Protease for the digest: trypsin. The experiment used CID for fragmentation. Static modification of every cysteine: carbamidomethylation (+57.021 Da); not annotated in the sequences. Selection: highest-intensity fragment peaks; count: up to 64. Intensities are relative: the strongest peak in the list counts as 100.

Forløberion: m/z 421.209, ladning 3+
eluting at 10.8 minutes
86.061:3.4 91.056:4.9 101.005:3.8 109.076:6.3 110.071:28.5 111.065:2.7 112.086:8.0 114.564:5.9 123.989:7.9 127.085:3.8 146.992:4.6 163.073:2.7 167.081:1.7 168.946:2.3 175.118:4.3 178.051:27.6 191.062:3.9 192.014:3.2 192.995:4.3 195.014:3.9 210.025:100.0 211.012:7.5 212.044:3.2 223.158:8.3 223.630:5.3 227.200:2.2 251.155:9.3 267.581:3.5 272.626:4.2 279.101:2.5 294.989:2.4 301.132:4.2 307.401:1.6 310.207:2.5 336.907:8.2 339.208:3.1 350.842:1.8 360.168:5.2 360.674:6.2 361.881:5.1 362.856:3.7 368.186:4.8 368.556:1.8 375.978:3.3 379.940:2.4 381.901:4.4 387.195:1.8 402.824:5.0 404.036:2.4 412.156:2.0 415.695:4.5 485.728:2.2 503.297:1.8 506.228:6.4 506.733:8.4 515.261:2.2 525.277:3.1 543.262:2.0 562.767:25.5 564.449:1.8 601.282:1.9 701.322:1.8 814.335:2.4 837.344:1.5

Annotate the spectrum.
175.118 y(1), 223.630 y(3)^2, 360.168 y(6)^2, 506.228 y(8)^2, 562.767 y(9)^2, 251.155 b(2), 543.262 b(4), 701.322 b(6), 272.626 y(4)-NH3^2, 415.695 y(7)-H2O^2, 223.158 a(2), 515.261 a(4), 110.071 Imm-H, 112.086 Imm-R-NH3

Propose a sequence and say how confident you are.
HLYETGDRDR (prob. 0.90)

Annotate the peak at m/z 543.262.
The peak at m/z 543.262 is b(4): the first 4 residues (HLYE), charge 1+.

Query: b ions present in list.
b2, b4 and b6.